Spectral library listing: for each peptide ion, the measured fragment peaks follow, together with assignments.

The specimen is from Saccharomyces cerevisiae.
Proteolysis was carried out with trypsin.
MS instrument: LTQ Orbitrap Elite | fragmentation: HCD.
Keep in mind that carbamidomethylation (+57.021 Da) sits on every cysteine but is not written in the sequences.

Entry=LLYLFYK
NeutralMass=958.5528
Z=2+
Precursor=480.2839
mass/charge,RA,Ion
131.0011,2,
131.9506,2,
136.0766,2,immonium Y
143.4387,2,
174.1109,2,
199.1806,56,a2
199.1973,2,
207.4090,2,
208.3861,2,
214.4780,2,
227.1758,25,b2
227.9139,2,
228.0295,2,
231.1741,2,
249.1612,6,
255.7144,2,
257.2394,2,
260.4388,2,
268.1407,2,
277.1560,7,y4-NH3++
298.7323,2,
301.0169,2,
310.0437,2,
310.1765,15,y2
313.3977,2,
316.2216,2,
390.2408,4,b3
424.2234,11,YLF internal
449.5634,3,
451.9642,2,
457.2457,14,y3
460.7275,2,
471.7435,3,
494.8297,2,
570.3299,9,y4
605.3741,3,
646.3267,2,
733.3923,100,y5
752.1672,2,
846.4766,28,y6
//
Match confidence: 0.99

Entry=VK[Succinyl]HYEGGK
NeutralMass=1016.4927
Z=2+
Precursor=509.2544
mass/charge,RA,Ion
121.0382,7,
127.1071,6,
133.0072,6,
136.6461,7,
140.3858,6,
147.1130,12,y1
151.9361,7,
155.7319,6,
156.4483,6,
160.8053,6,
179.0546,7,
184.0968,32,
198.3320,7,
204.1356,7,y2
239.7315,7,
251.7062,6,
257.1137,14,
260.2344,6,
261.1564,25,y3
296.3942,7,
297.1729,7,
328.1885,24,b2
345.6656,14,y6++
450.2327,7,
459.2497,19,
459.7177,34,y7++
465.2479,18,b3
487.2585,50,
488.2700,12,
500.2483,38,precursor-H2O++
553.2668,28,y5
587.0778,7,
690.3209,100,y6
714.9551,8,
769.6271,7,
834.3787,7,
914.7075,7,
918.4410,16,y7
944.5177,8,
963.0768,7,
1000.0615,8,
//
Match confidence: 0.90

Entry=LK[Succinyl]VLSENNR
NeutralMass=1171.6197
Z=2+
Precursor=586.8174
mass/charge,RA,Ion
120.0808,6,
126.0207,4,
146.5148,3,
165.2957,3,
171.2801,4,
178.2952,3,
183.1720,4,
184.0967,25,
185.9568,3,
192.6184,3,
200.8347,3,
201.1250,3,LS internal
210.6593,3,
212.7968,3,
257.1129,11,
259.7005,3,
310.1694,3,
314.2096,3,a2
324.1932,6,b2-H2O
335.6245,3,
342.2026,54,b2
371.2209,4,
399.7523,4,
403.2057,8,y3
427.6728,3,
441.2712,24,b3
486.7728,8,
506.7218,5,
516.3183,4,
530.2785,14,y8++
532.2454,8,y4
536.8070,5,
615.8708,3,
619.2797,40,y5
627.1265,3,
718.3250,4,
718.6271,4,
727.7433,4,
732.3644,56,y6
747.3672,6,
773.8284,4,
831.4319,100,y7
831.5693,4,
900.8593,4,
1059.5422,6,y8
1071.1807,5,
//
Match confidence: 0.90

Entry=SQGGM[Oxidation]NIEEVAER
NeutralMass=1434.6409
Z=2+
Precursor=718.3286
mass/charge,RA,Ion
127.1766,15,
146.7744,15,
154.4286,13,
160.9642,17,
188.8052,16,
193.6239,15,
194.5069,16,
205.3768,15,
216.0982,72,b2
216.7455,15,
223.9668,23,
230.1545,15,
236.5079,14,
281.9470,15,
375.2025,19,y3
397.3646,16,
412.1051,17,
425.4567,14,
452.6618,15,
525.4551,16,
569.9076,20,
603.3160,30,y5
714.3688,16,
732.3533,82,y6
733.3699,19,
805.8260,18,
844.2394,17,
845.4429,22,y7
959.4909,47,y8
968.2789,20,
1156.5679,18,y11-CH4SO
1157.5865,20,
1220.5597,100,y11
1221.5868,42,
1281.2693,17,
//
Match confidence: 0.99